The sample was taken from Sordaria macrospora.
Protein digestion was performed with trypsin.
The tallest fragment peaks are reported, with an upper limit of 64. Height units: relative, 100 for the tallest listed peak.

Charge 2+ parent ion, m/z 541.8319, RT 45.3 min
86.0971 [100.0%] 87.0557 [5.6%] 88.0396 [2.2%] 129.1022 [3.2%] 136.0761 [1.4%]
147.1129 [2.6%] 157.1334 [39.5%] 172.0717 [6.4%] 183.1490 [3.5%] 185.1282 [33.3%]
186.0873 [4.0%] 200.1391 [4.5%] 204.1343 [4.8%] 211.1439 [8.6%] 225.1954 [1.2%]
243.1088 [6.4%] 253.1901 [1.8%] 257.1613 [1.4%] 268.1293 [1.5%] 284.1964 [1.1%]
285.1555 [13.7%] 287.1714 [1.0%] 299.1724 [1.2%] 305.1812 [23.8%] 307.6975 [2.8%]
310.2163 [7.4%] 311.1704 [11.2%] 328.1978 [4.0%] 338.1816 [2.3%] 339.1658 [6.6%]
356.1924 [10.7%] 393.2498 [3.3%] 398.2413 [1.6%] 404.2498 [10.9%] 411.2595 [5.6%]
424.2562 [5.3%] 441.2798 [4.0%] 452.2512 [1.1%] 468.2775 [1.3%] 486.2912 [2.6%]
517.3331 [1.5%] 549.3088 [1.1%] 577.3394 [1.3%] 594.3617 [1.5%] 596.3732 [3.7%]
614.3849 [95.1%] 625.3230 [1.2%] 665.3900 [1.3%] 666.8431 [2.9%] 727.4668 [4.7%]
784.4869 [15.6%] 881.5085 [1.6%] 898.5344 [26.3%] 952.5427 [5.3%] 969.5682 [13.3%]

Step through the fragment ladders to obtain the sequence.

With m/z 541.8319 and charge 2+, the precursor has a neutral mass of 1081.649 Da.

The y series is read from the C-terminus and starts from water plus a proton (19.018):
y1 147.1129: +128.0951 = K
y2 204.1343: +57.0214 = G
y3 305.1812: +101.0469 = T
y4 404.2498: +99.0686 = V
y5 517.3331: +113.0833 = L/I
y6 614.3849: +97.0518 = P
y7 727.4668: +113.0819 = L/I
y8 784.4869: +57.0201 = G
y9 898.5344: +114.0475 = N
y10 969.5682: +71.0338 = A
End of the y ladder to MH+: 113.09 = L/I

b-ion ladder, read starting at the N-terminus, from a single proton (1.007):
b2 185.1282: +184.1209 = maybe A + L/I; order not shown
b3 299.1724: +114.0442 = N
b4 356.1924: +57.0200 = G

The match is the peptide IANGLPLVTGK. Its calculated mass is 1081.650 Da. Caveat: nothing in these steps tells L from I.

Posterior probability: 0.99
Explained peaks:
147.11,y1
204.13,y2
305.18,y3
404.25,y4
517.33,y5
614.38,y6
307.70,y6 2+
727.47,y7
784.49,y8
898.53,y9
969.57,y10
185.13,b2
299.17,b3
356.19,b4
129.10,y1-H2O
287.17,y3-H2O
596.37,y6-H2O
881.51,y9-NH3
952.54,y10-NH3
338.18,b4-H2O
339.17,b4-NH3
452.25,b5-NH3
549.31,b6-NH3
157.13,a2
328.20,a4
172.07,internal NG
183.15,internal LP-CO
186.09,internal AN
211.14,internal LP
243.11,internal ANG
285.16,internal NGL
411.26,internal PLVT
468.28,internal PLVTG
86.10,imm L/I
87.06,imm N